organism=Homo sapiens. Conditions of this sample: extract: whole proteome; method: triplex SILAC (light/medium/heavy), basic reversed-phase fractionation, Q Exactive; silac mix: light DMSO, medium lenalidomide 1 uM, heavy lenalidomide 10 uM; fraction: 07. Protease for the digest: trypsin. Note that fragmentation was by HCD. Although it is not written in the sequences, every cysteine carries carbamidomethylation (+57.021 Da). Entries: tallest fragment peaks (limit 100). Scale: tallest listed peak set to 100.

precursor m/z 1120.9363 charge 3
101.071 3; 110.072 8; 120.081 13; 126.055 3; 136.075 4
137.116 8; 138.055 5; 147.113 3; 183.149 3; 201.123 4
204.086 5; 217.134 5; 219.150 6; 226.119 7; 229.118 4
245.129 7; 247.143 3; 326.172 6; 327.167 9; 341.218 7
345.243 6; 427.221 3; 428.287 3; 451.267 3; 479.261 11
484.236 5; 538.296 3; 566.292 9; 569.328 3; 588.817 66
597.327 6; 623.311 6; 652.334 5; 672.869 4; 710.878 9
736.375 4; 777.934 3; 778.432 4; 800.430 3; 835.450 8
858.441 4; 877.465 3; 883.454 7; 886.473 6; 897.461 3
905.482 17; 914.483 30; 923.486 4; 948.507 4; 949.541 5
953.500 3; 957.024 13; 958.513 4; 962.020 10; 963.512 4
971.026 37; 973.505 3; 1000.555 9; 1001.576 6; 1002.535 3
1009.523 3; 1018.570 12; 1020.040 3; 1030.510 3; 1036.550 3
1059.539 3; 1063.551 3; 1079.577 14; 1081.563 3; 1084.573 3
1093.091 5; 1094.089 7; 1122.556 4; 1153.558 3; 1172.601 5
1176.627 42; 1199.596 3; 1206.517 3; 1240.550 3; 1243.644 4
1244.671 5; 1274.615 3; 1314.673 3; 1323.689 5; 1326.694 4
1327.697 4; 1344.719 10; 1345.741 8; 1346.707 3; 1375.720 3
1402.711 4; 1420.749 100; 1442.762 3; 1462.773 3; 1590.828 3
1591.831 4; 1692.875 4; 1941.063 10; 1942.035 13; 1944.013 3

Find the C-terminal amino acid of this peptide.
Lysine (K).

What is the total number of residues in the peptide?
Residues: 33.

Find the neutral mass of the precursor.
The expression (m/z − 1.00728) × 3 evaluates to 3359.787 Da.

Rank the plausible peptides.
DLLHSGPGKLPQTPLDTGIPFPPVFSTSSAGVK
Probability: 99%

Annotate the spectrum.
imm(Q) = 101.071, imm(H) = 110.072, imm(F) = 120.081, y1 = 147.113, a2 = 201.123, int(PF-28) = 217.134, int(VF-28) = 219.150, int(PQ) = 226.119, b2 = 229.118, int(PF) = 245.129, int(VF) = 247.143, int(PLD) = 326.172, int(PQT) = 327.167, int(TPLD) = 427.221, a4 = 451.267, b4 = 479.261, a5 = 538.296, b5 = 566.292, y12(2+) = 588.817, int(PLDTGI) = 597.327, b6 = 623.311, int(PQTPLD) = 652.334, b13(2+) = 672.869, y14(2+) = 710.878, y8 = 736.375, b15(2+) = 777.934, b15(2+) isotope = 778.432, b16(2+) = 835.450, b17-17(2+) = 877.465, y9 = 883.454, b9 = 905.482, b18(2+) = 914.483, b19-18(2+) = 962.020, b19(2+) = 971.026, b10-18 = 1000.555, b10 = 1018.570, y11 = 1079.577, b21-17(2+) = 1084.573, b21(2+) = 1093.091, y12 = 1176.627, y13 = 1323.689, b13-17 = 1327.697, b13 = 1344.719, y14 = 1420.749, b19 = 1941.063

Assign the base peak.
m/z 1420.749: y14, the last 14 residues (PFPPVFSTSSAGVK), charge 1+.

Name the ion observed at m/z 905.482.
The ion at m/z 905.482 is b9, corresponding to the first 9 residues (DLLHSGPGK), charge 1+.

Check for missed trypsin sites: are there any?
Yes, 1: after K9.

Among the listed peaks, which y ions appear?
y1, y8, y9, y11, y12, y13 and y14.